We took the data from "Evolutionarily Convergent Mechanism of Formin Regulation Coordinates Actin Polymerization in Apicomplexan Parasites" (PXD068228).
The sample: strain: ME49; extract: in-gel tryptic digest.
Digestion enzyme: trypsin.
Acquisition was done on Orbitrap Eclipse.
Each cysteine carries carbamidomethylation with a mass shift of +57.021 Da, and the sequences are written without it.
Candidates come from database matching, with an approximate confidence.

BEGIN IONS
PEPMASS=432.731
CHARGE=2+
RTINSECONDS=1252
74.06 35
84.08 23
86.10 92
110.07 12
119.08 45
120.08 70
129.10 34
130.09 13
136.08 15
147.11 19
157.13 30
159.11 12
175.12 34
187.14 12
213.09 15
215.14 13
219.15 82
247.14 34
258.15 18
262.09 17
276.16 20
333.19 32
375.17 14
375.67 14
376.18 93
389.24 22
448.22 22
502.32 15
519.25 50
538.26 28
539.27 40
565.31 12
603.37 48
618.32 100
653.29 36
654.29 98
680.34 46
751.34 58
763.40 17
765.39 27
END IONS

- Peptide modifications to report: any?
  Modifications to report: none.

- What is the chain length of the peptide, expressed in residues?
  Length: 8 residues.

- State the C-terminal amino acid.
  Arginine [R].

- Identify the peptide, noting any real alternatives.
  VFVADASR
Reliability: 99%
Not ruled out: n/a

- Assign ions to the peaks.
  120.08 (immonium F); 175.12 (y1); 219.15 (a2); 247.14 (b2); 333.19 (y3); 448.22 (y4); 519.25 (y5); 618.32 (y6); 765.39 (y7)

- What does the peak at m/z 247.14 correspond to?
  Assignment for m/z 247.14: b2, i.e. the first 2 residues (VF), charge 1+.

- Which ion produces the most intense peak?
  m/z 618.32 corresponds to y6, i.e. the last 6 residues (VADASR), charge 1+.

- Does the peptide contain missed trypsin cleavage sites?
  No site was missed.